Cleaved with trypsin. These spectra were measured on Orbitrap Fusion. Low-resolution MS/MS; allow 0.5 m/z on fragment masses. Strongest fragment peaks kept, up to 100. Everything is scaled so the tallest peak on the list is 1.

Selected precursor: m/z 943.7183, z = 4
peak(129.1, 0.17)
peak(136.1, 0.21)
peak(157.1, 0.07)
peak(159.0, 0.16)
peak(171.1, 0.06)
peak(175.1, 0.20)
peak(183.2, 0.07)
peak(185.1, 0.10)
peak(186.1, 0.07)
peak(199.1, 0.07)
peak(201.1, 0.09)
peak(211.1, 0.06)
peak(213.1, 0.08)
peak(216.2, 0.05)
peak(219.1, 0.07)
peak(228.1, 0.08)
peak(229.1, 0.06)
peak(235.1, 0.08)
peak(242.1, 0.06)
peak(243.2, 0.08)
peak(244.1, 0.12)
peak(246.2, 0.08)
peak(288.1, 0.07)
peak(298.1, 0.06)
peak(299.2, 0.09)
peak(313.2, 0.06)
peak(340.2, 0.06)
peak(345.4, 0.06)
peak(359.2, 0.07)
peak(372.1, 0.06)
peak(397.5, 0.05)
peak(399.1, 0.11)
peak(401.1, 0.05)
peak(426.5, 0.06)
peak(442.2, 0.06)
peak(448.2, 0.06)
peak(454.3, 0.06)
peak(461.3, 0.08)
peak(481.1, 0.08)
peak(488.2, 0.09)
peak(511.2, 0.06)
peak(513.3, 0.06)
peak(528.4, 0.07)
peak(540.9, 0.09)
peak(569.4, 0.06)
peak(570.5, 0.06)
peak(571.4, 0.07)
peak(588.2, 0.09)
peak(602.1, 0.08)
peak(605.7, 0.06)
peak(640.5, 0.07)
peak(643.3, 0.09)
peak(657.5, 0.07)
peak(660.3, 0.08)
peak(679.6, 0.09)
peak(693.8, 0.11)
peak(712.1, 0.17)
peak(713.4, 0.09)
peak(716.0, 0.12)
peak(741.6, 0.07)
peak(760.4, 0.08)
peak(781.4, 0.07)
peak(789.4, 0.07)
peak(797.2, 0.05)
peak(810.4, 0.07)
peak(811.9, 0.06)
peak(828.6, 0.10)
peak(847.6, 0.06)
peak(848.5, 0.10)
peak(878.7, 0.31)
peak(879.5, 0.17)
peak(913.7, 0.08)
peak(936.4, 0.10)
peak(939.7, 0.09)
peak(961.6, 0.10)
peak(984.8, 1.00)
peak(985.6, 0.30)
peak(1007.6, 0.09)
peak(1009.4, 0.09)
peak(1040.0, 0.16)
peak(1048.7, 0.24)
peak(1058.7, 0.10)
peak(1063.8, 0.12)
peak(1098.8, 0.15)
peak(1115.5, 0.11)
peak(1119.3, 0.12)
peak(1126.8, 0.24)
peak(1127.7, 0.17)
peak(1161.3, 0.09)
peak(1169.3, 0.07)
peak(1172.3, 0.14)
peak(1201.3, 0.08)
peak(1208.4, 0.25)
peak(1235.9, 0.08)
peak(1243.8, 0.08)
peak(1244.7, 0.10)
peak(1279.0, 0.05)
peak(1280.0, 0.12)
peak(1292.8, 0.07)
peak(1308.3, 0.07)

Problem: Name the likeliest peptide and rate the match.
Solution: NETWNAKEELAAYGVQPDWFGLGDRDLATHLVR [98%]

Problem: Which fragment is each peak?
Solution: Imm-Y = 136.1; y1-H2O = 157.1; Imm-W = 159.0; y1 = 175.1; a2 = 216.2; b2 = 244.1; y5++ = 313.2; y9++ = 540.9; y13++ = 712.1; b14++ = 789.4; y15++ = 878.7; y16++ = 936.4; y17++ = 984.8; b18++ = 1009.4; y18++ = 1048.7; y20++ = 1126.8; y21++ = 1208.4; y22++ = 1243.8

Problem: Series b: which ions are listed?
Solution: b2, b14 and b18.

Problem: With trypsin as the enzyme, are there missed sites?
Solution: 2 altogether: after K7 and R25.

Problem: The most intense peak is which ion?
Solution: At m/z 984.8 the ion is y17++, which denotes the last 17 residues (PDWFGLGDRDLATHLVR), charge 2+.